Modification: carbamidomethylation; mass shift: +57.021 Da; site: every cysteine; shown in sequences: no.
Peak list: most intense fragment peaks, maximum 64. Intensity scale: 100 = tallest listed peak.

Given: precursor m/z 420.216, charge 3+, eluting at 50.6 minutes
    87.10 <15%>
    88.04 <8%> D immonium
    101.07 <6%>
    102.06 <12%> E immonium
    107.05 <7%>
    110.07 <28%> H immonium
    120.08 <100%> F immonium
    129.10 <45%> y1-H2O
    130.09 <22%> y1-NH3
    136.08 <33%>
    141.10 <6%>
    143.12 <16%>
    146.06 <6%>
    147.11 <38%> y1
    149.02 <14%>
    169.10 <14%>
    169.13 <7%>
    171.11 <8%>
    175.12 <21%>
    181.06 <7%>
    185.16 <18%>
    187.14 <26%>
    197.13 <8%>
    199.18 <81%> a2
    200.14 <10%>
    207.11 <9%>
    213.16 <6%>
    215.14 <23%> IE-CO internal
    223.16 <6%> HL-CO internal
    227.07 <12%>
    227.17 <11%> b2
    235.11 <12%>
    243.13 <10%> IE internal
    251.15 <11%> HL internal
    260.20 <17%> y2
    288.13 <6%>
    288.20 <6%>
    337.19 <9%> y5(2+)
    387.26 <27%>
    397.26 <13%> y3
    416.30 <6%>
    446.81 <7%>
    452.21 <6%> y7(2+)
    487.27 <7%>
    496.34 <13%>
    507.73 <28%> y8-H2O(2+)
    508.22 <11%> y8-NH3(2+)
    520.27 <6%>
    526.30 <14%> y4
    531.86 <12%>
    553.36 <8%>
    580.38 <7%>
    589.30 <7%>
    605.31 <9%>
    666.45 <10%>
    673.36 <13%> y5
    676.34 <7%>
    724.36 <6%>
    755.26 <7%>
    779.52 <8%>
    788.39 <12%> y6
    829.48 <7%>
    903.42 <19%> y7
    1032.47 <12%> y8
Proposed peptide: LIEDDFEHLK
P(correct): 99%
Monoisotopic mass: 1257.6241 Da
Backbone bonds with an ion: 8 of 9
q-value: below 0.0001
Observed mass: 1257.626 Da
Residues whose order the peaks leave open: none

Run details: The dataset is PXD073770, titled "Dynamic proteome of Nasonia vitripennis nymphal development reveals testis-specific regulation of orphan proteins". The analysed material came from Nasonia vitripennis. enzyme=trypsin. MS/MS acquired on Q Exactive HF.